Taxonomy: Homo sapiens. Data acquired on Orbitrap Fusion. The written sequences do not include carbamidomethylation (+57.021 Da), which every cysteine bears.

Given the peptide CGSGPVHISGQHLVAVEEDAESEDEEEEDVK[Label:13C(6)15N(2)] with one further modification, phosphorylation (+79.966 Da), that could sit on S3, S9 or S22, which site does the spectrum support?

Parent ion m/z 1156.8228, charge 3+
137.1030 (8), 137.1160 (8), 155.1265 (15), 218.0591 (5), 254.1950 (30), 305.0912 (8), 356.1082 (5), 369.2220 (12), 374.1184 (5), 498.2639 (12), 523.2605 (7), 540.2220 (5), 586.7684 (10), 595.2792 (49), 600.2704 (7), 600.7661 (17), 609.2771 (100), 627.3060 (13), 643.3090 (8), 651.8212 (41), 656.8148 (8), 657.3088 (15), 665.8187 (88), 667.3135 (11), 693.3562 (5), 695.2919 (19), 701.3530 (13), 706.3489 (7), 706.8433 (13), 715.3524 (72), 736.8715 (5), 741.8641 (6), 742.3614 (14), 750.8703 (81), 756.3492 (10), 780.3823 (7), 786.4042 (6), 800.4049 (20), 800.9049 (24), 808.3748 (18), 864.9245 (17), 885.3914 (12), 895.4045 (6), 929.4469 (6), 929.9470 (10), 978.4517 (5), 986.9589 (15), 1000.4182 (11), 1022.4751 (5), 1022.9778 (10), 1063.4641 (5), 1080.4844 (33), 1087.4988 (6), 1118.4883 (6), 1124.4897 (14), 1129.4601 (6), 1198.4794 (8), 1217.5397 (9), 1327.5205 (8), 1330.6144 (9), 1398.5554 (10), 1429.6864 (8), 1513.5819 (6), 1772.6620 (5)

The ion evidence from b13^2 at 665.8187, b14^2 at 715.3524 and b15^2 at 750.8703 matches a modified S22 and not a modification on S9. A fit to b13^2 at 665.8187, b14^2 at 715.3524 and b15^2 at 750.8703 is obtained with S22 and not with S3. The peptide is CGSGPVHISGQHLVAVEEDAES[Phospho]EDEEEEDVK[Label:13C(6)15N(2)]; the site is S22.

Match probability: 99%
Interpreted peaks: {"b12^2": 609.2771, "b13^2": 665.8187, "b15^2": 750.8703, "b14^2": 715.3524, "b11": 1080.4844, "y2": 254.1950, "b16^2 M+1": 800.9049, "b16^2": 800.4049, "b7": 695.2919, "b8": 808.3748, "b17^2": 864.9245, "b12-17^2": 600.7661, "y1": 155.1265, "b19^2": 986.9589, "b13-17^2": 657.3088, "b15-17^2": 742.3614, "b14-17^2": 706.8433, "y5": 627.3060, "y3": 369.2220, "y7": 885.3914, "y4": 498.2639, "y8": 1000.4182, "b18^2 M+1": 929.9470, "y6": 756.3492, "y12-98": 1398.5554, "b20^2 M+1": 1022.9778, "b12": 1217.5397, "y1-18": 137.1160, "b3": 305.0912, "y11-98": 1327.5205, "b14": 1429.6864, "y10-98": 1198.4794, "b13-18^2": 656.8148, "b12-18^2": 600.2704, "b14-18^2": 706.3489, "a8": 780.3823, "b18^2": 929.4469, "y13-98": 1513.5819, "b9": 895.4045, "b15-18^2": 741.8641, "y9": 1129.4601, "b19-17^2": 978.4517, "int. EED-18": 356.1082, "b20^2": 1022.4751, "b11-17": 1063.4641, "b6-18": 540.2220, "b2": 218.0591, "int. EED": 374.1184}